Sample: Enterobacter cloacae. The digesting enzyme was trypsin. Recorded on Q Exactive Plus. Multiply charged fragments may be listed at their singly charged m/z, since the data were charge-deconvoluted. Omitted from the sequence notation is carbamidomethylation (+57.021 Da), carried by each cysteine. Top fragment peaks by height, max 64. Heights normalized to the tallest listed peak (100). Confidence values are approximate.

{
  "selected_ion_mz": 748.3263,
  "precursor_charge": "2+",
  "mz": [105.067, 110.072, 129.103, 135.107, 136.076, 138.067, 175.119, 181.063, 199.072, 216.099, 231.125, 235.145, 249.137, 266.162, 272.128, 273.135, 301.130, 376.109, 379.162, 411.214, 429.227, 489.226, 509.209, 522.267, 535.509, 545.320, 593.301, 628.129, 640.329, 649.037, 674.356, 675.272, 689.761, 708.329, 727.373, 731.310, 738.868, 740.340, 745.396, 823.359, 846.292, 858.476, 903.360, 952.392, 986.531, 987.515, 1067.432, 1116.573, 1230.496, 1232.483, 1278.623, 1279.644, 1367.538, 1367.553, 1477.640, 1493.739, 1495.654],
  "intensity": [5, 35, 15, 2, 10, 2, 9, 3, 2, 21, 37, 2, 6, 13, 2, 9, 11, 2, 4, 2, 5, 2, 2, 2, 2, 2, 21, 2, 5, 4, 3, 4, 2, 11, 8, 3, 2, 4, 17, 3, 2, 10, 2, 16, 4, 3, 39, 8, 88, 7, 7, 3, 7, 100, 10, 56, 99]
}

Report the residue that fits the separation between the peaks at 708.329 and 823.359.
Here the gap is 115.030, a match for aspartate (D) with its residue mass of 115.027.

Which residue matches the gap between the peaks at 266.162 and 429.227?
Spacing 163.065 -> tyrosine (Y), residue mass 163.063.

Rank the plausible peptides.
KHYDEDDAFAER
P(correct): 99%

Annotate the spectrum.
imm H at 110.072, imm Y at 136.076, y1 at 175.119, b2-NH3 at 249.137, b2 at 266.162, int. HY-CO at 273.135, int. HY at 301.130, b3-H2O at 411.214, b3 at 429.227, y4 at 522.267, y5 at 593.301, y11-H2O++ at 675.272, y6 at 708.329, y7 at 823.359, b7 at 903.360, y8 at 952.392, y9 at 1067.432, y10 at 1230.496, y11 at 1367.553, prec at 1495.654

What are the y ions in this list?
y1, y4, y5, y6, y7, y8, y9, y10 and y11.